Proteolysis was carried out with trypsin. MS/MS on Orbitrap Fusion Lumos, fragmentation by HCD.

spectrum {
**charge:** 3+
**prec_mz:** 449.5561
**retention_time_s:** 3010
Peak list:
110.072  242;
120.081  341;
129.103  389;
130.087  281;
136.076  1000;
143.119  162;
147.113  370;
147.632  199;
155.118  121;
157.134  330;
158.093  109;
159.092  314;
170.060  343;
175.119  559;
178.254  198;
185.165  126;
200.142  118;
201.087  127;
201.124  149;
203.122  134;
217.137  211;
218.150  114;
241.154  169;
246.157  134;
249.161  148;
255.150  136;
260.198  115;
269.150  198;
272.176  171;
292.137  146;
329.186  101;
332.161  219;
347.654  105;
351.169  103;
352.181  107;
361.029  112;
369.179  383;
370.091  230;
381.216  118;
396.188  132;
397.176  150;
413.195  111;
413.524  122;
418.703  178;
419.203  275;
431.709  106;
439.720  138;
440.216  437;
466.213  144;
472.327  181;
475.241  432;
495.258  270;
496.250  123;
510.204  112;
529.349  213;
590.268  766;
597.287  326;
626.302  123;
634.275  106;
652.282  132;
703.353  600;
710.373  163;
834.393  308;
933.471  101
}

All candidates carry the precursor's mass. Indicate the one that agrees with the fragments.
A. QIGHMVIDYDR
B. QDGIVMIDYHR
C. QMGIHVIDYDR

B = QDGIVMIDYHR. The counts of b and y ions that match are 1 for A, 7 for B and 1 for C.

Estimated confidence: 99%
Marked peaks: 110.072 (immonium H); 136.076 (immonium Y); 158.093 (y1-NH3+); 175.119 (y1+); 352.181 (y5++); 396.188 (b4-H2O+); 397.176 (b4-NH3+); 475.241 (y3+); 495.258 (b5-H2O+); 590.268 (y4+); 626.302 (b6-H2O+); 703.353 (y5+); 834.393 (y6+); 933.471 (y7+)